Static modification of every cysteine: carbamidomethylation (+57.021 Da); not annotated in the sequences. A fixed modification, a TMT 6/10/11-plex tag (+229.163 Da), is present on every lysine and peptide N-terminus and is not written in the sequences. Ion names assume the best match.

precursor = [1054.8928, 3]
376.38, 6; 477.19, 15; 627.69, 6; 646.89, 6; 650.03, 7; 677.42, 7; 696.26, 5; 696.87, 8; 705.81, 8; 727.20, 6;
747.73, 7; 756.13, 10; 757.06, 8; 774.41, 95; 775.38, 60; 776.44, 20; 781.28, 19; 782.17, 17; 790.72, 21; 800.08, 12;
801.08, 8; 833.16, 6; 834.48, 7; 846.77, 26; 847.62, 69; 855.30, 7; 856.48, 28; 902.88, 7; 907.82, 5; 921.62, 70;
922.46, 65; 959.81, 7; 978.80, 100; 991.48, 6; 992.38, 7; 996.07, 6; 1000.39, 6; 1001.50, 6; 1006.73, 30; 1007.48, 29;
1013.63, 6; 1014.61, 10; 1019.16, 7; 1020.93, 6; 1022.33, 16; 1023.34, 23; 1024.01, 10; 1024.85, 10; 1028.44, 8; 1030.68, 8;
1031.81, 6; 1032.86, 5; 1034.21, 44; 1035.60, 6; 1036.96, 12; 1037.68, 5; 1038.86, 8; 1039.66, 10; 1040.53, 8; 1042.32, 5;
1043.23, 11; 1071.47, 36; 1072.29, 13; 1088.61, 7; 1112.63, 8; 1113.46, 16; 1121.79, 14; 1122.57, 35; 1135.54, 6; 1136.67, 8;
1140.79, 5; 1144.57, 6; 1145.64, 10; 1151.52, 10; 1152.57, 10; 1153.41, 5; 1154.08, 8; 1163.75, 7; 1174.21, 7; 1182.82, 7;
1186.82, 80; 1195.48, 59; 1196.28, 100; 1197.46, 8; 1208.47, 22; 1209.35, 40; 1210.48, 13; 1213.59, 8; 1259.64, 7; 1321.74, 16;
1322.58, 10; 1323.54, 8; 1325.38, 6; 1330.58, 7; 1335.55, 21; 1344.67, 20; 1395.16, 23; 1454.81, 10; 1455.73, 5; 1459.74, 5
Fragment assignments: 376.38 y1, 477.19 y2, 677.42 y4, 774.41 y5, 1022.33 y7, 1151.52 y8, 1208.47 y9, 1321.74 y10, 992.38 b7, 756.13 b12++, 1006.73 b17++, 1071.47 b18++, 1121.79 b19++, 1195.48 b20++, 1145.64 y19-H2O++, 1112.63 b19-H2O++, 921.62 b15++ or y6, 775.38 y5 iso1, 1322.58 y10 iso1
What it could be:
1. GLQVVEHACSVTSLMLGETM[Oxidation]PSITK - 0.99
PTMs: oxidation on M20 | Formula: C130[13C]8H234N32[15N]2O43S3 | Precursor mass error: +0.8 ppm | Measured neutral mass: 3161.657 Da | Order not fixed by the main ion series: G1-H7, A8-T12, S13-M15, S22-I23

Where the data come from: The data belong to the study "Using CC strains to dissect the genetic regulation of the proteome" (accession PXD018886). Material from Mus musculus was analysed. Experimental condition: material: liver; strain: Collaborative Cross inbred strains (mixed); mixed: 10 Collaborative Cross mice of both sexes plus pooled reference channel. The digest was prepared with trypsin. Recorded with CID fragmentation (instrument: Orbitrap Fusion Lumos). Low-resolution MS/MS; allow 0.5 m/z on fragment masses.